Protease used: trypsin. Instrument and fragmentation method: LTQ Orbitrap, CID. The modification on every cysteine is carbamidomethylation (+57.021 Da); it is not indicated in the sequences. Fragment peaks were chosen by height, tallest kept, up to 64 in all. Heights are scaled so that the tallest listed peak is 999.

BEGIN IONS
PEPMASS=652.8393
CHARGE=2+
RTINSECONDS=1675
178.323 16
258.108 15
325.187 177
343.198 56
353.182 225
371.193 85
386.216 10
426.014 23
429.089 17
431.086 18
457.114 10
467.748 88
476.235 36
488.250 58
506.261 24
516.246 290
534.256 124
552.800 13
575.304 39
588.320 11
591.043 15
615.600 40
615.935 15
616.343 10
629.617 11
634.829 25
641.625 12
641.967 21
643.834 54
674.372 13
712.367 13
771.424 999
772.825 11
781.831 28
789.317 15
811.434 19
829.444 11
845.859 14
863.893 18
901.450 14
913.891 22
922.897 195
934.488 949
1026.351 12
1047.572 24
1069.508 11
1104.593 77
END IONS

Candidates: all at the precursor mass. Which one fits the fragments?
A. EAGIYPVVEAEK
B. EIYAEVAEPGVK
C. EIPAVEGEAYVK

Candidate A: EAGIYPVVEAEK.

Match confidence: 0.99
Fragment matches:
476.235: y4
575.304: y5
674.372: y6
771.424: y7
386.216: y7++
934.488: y8
467.748: y8++
1047.572: y9
1104.593: y10
552.800: y10++
588.320: y11++
258.108: b3
371.193: b4
534.256: b5
829.444: b8
353.182: b4-H2O
516.246: b5-H2O
712.367: b7-H2O
811.434: b8-H2O
343.198: a4
506.261: a5
643.834: precursor-H2O++